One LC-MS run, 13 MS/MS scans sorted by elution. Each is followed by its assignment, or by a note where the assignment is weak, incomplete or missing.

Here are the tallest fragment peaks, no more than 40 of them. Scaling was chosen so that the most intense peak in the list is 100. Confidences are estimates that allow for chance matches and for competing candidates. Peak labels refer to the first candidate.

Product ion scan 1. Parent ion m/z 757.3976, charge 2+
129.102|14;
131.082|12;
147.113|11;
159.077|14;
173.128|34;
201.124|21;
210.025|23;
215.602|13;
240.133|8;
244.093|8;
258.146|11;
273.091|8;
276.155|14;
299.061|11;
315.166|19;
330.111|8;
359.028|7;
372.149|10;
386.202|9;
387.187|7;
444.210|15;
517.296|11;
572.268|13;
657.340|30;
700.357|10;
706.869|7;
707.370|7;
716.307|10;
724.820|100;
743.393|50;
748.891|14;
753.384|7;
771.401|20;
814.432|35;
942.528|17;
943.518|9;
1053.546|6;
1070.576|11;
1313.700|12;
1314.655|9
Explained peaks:
y1 +K: 147.113
y2 +E: 276.155
y4 +LQ: 517.296
y6 +PE: 743.393
y7 +A: 814.432
y8 +K: 942.528
y9 +Q: 1070.576
b4: 444.210
b5 +Q: 572.268
b6 +K: 700.357
b7 +A: 771.401
b7²⁺: 386.202
y1-H2O: 129.102
y2-H2O: 258.146
y3-NH3: 387.187
y9-NH3: 1053.546
b7-H2O: 753.384
parent-NH3²⁺: 748.891
Shortlist:
1) SVNE(+14.02)QKAPELQEK	0.85
Observed mass: 1512.781 Da
Order not fixed by the main ion series: S1-E4, P8-E9, L10-Q11

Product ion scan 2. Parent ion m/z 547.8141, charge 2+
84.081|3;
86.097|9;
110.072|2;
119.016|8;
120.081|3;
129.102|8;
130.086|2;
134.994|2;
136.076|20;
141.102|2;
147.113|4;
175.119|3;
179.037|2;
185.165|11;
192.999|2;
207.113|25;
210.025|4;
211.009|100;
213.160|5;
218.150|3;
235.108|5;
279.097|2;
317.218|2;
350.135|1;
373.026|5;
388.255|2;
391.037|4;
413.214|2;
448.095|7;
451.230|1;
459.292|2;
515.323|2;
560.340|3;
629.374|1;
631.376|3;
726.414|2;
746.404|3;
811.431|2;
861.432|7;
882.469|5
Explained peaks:
y1 +K: 147.113
y3 +HE: 413.214
y7: 811.431
y8 +A: 882.469
b2 +VL: 213.160
y1-H2O: 129.102
y1-NH3: 130.086
a2: 185.165
immonium K-NH3: 84.081
immonium L/I: 86.097
immonium H: 110.072
Shortlist:
1) VLADLAVHEK	0.90
Observed mass: 1093.614 Da
Order not fixed by the main ion series: V1-L2, D4-V7, H8-E9

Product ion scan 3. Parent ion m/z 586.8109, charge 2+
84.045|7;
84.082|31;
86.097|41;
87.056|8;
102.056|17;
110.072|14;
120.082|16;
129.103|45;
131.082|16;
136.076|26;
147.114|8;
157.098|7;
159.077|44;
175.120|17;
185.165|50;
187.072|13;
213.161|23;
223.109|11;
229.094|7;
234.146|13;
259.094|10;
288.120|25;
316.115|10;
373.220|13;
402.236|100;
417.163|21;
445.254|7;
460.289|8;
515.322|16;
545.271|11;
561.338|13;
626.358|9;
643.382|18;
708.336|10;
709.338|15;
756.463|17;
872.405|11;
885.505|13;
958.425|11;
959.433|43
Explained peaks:
y1 +R: 175.120
y4 +LVQ: 515.322
y5 +Q: 643.382
b2 +SA: 159.077
y5-NH3: 626.358
a2: 131.082
immonium Q-NH3: 84.045
immonium L/I: 86.097
immonium H: 110.072
immonium Y: 136.076
Shortlist:
1) SAAYHQLVQR	0.50
Observed mass: 1171.607 Da

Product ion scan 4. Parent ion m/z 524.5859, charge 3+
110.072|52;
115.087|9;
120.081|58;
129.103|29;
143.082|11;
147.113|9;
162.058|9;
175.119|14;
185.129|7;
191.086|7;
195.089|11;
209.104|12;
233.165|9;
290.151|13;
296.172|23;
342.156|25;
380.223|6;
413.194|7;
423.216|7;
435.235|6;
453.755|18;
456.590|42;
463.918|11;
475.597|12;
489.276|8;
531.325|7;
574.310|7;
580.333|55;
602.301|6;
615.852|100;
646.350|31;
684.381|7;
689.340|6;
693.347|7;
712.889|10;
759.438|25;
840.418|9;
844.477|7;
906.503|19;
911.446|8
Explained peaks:
y5: 693.347
y6 +F: 840.418
y7 +A: 911.446
a2: 191.086
immonium H: 110.072
immonium F: 120.081
Shortlist:
1) M(+15.99)AEANKAFSHFRF	0.90
Observed mass: 1570.736 Da
Order not fixed by the main ion series: M1-K6, S9-F13

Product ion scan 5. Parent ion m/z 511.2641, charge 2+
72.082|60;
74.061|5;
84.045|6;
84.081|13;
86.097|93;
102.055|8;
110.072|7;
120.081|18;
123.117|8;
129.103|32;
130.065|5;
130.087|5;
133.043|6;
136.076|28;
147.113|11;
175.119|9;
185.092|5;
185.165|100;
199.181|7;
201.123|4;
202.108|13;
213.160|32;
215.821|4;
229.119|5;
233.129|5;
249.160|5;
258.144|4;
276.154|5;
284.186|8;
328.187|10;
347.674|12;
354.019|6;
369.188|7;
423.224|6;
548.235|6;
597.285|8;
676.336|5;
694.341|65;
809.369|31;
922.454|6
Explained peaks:
y1 +K: 147.113
y6: 694.341
y6²⁺: 347.674
y7 +D: 809.369
y8 +I: 922.454
b2 +VI: 213.160
b3 +D: 328.187
y1-H2O: 129.103
y1-NH3: 130.087
y2-NH3: 201.123
y6-H2O: 676.336
a2: 185.165
int ID: 229.119
immonium V: 72.082
immonium K-NH3: 84.081
immonium L/I: 86.097
immonium F: 120.081
Shortlist:
1) VIDVDDFAK	0.65
Observed mass: 1020.514 Da

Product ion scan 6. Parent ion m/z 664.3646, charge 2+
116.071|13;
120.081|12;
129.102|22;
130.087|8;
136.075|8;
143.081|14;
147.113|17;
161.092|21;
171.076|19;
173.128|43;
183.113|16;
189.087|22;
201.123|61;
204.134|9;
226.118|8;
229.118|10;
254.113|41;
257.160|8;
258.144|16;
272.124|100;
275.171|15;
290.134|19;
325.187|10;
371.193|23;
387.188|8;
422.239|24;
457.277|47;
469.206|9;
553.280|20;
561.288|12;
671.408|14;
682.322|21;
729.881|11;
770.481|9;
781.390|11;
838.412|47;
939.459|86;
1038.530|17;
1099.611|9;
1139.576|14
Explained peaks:
y1 +K: 147.113
y2 +G: 204.134
y5 +PGV: 457.277
y7 +TL: 671.408
y8 +V: 770.481
y13: 1099.611
b2 +EV: 229.118
y1-H2O: 129.102
y1-NH3: 130.087
b6-H2O: 469.206
a2: 201.123
Shortlist:
1) EVSGGGAVTLPGVGK	0.90
Observed mass: 1326.715 Da
Order not fixed by the main ion series: E1-V2, S3-A7, T9-L10, P11-V13
Probably co-isolated: STTVTGVEMFQK, 2+, precursor 664.33. Ions: b2 189.087, y2 275.171, b3 290.134, y3 422.239, y4 553.280, y5 682.322, y6 781.390, y7 838.412, y8 939.459, y9 1038.530, y10 1139.576

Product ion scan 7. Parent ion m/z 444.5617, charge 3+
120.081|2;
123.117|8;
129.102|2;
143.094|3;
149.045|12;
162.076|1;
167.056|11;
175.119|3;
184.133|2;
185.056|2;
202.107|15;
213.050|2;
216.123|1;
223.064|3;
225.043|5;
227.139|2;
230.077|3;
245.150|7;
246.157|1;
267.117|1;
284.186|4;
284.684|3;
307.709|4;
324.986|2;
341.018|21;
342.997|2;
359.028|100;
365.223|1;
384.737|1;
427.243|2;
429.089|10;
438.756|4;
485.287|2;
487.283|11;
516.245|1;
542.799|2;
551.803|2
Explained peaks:
y1 +R: 175.119
y5²⁺: 307.709
y6²⁺ +D: 365.223
y7²⁺ +F: 438.756
y8²⁺ +P: 487.283
y9²⁺ +E: 551.803
b2 +DN: 230.077
y9-H2O²⁺: 542.799
b2-NH3: 213.050
immonium F: 120.081
Shortlist:
1) DNEPFDVALRR	0.90
Observed mass: 1330.663 Da
Order not fixed by the main ion series: D1-N2, V7-R10

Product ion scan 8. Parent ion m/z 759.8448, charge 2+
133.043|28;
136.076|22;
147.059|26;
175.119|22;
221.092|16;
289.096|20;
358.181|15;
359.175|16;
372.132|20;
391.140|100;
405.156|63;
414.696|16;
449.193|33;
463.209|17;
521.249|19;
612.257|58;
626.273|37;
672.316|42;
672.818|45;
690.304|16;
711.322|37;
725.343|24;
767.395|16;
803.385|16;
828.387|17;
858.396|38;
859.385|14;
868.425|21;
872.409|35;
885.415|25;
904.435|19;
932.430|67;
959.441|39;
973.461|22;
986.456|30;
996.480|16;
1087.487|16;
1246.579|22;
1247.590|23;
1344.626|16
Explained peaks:
y1 +R: 175.119
Shortlist:
1) AGSEGGERGKEDGGGR	0.30
2) QMAVMVPDNDWGR	0.15
More than one peptide fits the precursor and some of the fragments.
Observed mass: 1517.675 Da

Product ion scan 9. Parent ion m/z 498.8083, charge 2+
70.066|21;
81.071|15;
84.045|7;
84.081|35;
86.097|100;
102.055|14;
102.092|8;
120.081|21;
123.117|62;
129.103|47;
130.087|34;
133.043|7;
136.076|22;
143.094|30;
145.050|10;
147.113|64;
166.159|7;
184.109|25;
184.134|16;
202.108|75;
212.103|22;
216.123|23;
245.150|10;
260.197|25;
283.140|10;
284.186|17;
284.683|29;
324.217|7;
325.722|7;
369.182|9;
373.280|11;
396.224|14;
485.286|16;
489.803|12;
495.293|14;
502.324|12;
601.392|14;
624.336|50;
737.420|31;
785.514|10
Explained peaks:
y1 +K: 147.113
y2 +I: 260.197
y3 +I: 373.280
y7: 785.514
b2 +NP: 212.103
b6: 624.336
b7 +I: 737.420
y1-H2O: 129.103
y1-NH3: 130.087
a2: 184.109
parent-H2O²⁺: 489.803
immonium P: 70.066
immonium K-NH3: 84.081
immonium L/I: 86.097
Shortlist:
1) NPLLADIIK	0.45
Observed mass: 995.602 Da

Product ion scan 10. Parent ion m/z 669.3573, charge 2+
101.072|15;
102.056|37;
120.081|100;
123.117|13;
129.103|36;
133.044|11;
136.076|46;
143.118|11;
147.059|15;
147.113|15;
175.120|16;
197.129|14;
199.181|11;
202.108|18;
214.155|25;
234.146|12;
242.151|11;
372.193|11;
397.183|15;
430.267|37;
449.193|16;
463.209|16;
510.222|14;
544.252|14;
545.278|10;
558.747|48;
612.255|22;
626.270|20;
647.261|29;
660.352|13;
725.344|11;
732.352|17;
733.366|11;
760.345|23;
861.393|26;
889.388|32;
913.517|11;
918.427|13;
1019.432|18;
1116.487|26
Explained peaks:
y1 +K: 147.113
y2 +S: 234.146
y4 +PV: 430.267
b2 +QL: 242.151
y1-H2O: 129.103
b3-NH3: 372.193
a1: 101.072
a2: 214.155
parent-H2O²⁺: 660.352
immonium F: 120.081
immonium Y: 136.076
Shortlist:
1) QLFADYGLPVSK	0.90
Observed mass: 1336.700 Da
Order not fixed by the main ion series: Q1-L2, F3-L8, P9-V10

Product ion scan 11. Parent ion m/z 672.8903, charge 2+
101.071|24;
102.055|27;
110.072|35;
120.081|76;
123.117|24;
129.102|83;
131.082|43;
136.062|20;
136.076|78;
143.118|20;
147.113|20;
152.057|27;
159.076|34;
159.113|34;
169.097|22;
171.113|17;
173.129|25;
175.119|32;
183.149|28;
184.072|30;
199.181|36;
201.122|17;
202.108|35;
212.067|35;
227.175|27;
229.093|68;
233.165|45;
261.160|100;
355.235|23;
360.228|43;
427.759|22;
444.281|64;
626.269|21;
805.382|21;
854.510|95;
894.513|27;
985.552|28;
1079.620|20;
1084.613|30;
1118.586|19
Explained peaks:
y1 +R: 175.119
y7: 854.510
y7²⁺: 427.759
y8 +M: 985.552
y9 +V: 1084.613
b2 +IF: 261.160
b3 +V: 360.228
a2: 233.165
immonium Q: 101.071
immonium E: 102.055
immonium F: 120.081
Shortlist:
1) IFVMPLEQVIR	0.90
Observed mass: 1343.766 Da
Order not fixed by the main ion series: I1-F2, P5-I10

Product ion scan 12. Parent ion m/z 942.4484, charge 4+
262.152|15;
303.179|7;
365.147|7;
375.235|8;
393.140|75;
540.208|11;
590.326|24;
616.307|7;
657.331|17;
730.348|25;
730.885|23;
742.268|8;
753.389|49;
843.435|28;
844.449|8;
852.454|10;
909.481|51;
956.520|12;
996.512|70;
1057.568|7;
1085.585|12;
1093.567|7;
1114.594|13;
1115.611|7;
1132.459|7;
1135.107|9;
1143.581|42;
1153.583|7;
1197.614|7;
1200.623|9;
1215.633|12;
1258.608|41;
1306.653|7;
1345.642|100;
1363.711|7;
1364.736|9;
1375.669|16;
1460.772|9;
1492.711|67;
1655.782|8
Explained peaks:
y6: 616.307
y7 +N: 730.348
y8 +L: 843.435
y9 +L: 956.520
y10 +T: 1057.568
y11 +G: 1114.594
y12 +T: 1215.633
y13 +C(+57.02): 1375.669
b13: 1306.653
Shortlist:
1) AYDNATAAVAKMVFTSSADGGSYIC(+57.02)TGTLLNNGNSPK	0.90
Observed mass: 3765.764 Da
Order not fixed by the main ion series: A1-V13, F14-I24, N32-K37
Probably co-isolated: NDYFSDFSGVYSQISR, 2+, precursor 942.92. Ions: y2 262.152, y3 375.235, b3 393.140, b4 540.208, y5 590.326, b6 742.268, y6 753.389, y8 909.481, y9 996.512, b10 1132.459, y10 1143.581, y11 1258.608, y12 1345.642, y13 1492.711, y14 1655.782

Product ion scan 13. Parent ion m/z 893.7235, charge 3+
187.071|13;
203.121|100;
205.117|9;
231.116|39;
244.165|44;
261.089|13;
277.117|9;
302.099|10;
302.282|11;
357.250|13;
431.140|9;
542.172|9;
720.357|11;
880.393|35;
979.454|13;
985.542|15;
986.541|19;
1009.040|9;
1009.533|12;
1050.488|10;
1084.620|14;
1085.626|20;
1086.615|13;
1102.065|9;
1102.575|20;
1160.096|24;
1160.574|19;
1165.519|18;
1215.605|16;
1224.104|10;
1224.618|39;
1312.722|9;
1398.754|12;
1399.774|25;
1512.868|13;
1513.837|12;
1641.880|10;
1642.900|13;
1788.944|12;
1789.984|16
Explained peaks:
y7: 720.357
y8 +C(+57.02): 880.393
y9 +V: 979.454
y10 +A: 1050.488
y11 +D: 1165.519
Shortlist:
1) AGYRDGFGASGSC(+57.02)EVDAVC(+57.02)ATQSGTR	0.60
Observed mass: 2678.149 Da

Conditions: Proteins were digested with trypsin. Acquisition details: instrument Q Exactive HF-X, fragmentation HCD.